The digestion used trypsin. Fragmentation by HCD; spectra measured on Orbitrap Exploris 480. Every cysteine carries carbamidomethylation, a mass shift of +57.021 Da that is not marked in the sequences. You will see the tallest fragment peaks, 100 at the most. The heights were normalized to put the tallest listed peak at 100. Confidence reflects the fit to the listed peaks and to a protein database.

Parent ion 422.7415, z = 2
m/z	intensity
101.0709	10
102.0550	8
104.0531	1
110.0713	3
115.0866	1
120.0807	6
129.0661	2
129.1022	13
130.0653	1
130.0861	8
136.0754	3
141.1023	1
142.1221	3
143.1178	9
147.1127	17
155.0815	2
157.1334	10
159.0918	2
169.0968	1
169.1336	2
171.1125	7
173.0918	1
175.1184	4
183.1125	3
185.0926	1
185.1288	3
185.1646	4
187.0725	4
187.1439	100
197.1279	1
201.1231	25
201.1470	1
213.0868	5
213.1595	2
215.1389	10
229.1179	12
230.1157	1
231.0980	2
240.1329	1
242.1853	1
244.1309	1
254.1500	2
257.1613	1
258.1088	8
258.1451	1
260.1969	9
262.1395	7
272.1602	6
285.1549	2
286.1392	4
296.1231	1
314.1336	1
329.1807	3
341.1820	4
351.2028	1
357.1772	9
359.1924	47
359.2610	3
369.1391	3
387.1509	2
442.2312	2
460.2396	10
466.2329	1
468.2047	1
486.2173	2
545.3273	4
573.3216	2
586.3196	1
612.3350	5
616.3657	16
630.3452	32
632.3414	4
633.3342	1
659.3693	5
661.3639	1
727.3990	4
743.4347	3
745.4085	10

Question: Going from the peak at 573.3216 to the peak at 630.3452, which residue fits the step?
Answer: The observed gap, 57.0236, agrees with the residue mass of glycine (G), 57.0215.

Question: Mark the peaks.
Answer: {"147.1127": "y(1)", "262.1395": "y(2)", "359.1924": "y(3)", "460.2396": "y(4)", "573.3216": "y(5)", "630.3452": "y(6)", "743.4347": "y(7)", "215.1389": "b(2)", "272.1602": "b(3)", "129.1022": "y(1)-18", "130.0861": "y(1)-17", "244.1309": "y(2)-18", "341.1820": "y(3)-18", "442.2312": "y(4)-18", "612.3350": "y(6)-18", "197.1279": "b(2)-18", "254.1500": "b(3)-18", "187.1439": "a(2)", "143.1178": "int(LG-28)", "171.1125": "int(LG)", "185.0926": "int(PD-28)", "213.0868": "int(PD)", "296.1231": "int(TPD-18)", "314.1336": "int(TPD)"}

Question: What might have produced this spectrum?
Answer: TLGLTPDK
How sure: near certain

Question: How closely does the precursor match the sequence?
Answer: The theoretical m/z is 422.7424, which gives an error of -2.1 ppm.

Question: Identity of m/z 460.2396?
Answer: You are looking at y(4) at m/z 460.2396, which corresponds to the last 4 residues (TPDK), charge 1+.

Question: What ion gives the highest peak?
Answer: For m/z 187.1439, the assignment is a(2): the first 2 residues (TL), charge 1+, minus CO.

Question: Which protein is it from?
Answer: Isoquinoline 1-oxidoreductase subunit beta (iorB, Q1LQU5), residues 403 to 410.